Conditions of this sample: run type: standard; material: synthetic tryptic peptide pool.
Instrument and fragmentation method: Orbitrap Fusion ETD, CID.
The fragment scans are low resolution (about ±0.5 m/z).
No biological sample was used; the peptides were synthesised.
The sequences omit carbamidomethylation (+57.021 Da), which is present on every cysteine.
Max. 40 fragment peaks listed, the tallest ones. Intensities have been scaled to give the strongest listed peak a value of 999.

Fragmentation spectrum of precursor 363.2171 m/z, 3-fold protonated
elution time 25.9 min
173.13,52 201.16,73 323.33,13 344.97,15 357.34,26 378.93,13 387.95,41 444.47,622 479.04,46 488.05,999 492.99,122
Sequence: ISLEEQLKK (confident, 99%)
Molecular formula: C48H86N12O16; Calculated monoisotopic mass: 1086.6285 Da; Error: +0.9 ppm; Matched intensity: 87%; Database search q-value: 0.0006; Observed mass: 1086.629 Da; Residues the ladder does not order: E4-K9
Peak annotations: 201.16 b2+ | 357.34 precursor-H2O+++ | 387.95 y6++ | 444.47 y7++ | 488.05 y8++